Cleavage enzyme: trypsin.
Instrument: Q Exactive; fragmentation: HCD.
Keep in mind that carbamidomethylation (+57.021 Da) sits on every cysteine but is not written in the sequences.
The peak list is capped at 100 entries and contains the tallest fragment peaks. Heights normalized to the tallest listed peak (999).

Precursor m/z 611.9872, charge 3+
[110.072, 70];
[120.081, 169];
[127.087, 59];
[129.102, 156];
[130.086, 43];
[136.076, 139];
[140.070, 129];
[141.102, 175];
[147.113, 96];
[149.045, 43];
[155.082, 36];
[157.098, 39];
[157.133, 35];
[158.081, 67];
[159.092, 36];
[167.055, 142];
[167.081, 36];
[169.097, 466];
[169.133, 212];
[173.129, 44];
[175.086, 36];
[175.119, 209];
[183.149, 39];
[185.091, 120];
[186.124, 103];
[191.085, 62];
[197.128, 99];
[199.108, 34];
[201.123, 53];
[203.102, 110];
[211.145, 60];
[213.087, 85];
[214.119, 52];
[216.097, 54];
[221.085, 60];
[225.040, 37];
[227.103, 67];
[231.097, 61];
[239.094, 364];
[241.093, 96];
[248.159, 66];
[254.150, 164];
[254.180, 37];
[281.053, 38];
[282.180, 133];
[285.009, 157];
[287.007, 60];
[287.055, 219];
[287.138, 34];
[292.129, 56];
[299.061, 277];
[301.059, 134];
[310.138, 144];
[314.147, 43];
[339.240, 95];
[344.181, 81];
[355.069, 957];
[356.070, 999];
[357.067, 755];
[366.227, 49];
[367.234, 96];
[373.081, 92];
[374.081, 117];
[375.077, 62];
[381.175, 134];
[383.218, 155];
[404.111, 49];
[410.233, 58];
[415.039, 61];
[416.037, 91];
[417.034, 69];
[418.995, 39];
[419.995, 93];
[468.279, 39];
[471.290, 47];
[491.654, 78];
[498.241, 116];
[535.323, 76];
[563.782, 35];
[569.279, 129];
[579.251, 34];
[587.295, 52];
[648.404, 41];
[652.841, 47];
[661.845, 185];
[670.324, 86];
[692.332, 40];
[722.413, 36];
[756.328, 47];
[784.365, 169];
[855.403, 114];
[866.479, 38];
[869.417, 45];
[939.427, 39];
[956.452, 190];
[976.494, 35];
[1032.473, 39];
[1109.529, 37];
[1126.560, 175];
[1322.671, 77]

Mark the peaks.
y_1+	175.12
y_3+	383.22
y_4+	498.24
y_5+	569.28
y_6+	670.32
y_7+	784.37
y_8+	855.40
y_9+	956.45
y_11+	1126.56
y_11++	563.78
y_13+	1322.67
y_13++	661.85
b_2+	231.10
y_9-NH3+	939.43
y_11-NH3+	1109.53
y_13-H2O++	652.84
b_2-H2O+	213.09
b_3-H2O+	310.14
b_4-H2O+	381.18
a_2+	203.10
int PVG	254.15
int PAL	282.18
int LPVG	367.23
int PVGLT	468.28
int PALPVG	535.32
immonium H	110.07

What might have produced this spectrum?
{"ETPALPVGLTANTADAHR": "99%"}

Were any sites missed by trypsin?
None were missed.

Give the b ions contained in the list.
b2.

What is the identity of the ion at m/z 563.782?
The peak at m/z 563.782 is y_11++: the last 11 residues (GLTANTADAHR), charge 2+.